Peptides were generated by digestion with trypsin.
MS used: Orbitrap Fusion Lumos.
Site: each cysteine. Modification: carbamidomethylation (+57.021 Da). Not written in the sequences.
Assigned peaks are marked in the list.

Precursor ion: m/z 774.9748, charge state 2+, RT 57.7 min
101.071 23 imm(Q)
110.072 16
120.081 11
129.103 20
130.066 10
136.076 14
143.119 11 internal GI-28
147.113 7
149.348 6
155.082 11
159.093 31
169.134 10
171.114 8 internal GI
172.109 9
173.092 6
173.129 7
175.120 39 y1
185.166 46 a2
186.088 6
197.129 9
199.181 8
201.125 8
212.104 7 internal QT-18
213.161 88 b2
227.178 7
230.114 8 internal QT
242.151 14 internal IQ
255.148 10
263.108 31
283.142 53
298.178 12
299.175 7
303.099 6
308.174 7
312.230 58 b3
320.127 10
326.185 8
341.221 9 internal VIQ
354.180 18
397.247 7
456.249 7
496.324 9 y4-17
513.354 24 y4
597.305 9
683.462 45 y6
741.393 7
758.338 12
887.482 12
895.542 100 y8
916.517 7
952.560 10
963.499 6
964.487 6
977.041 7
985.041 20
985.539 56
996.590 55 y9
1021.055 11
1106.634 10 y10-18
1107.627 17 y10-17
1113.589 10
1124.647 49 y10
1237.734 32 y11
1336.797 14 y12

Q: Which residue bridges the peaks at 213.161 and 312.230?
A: The gap is 99.069, which matches valine (V), residue mass 99.068.

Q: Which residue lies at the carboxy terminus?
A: R, that is, arginine.

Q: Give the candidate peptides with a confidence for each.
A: IVVIQTPDGIPIKR (99%)

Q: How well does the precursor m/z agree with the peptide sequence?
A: From the calculated m/z, 774.9772, an error of -3.1 ppm follows.

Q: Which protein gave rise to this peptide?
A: Complement C3 (C3, A0A6J2C6Z1), residues 162 to 175.

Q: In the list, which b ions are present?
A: b2 and b3.

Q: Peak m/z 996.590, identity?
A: The ion at m/z 996.590 is y9, corresponding to the last 9 residues (TPDGIPIKR), charge 1+.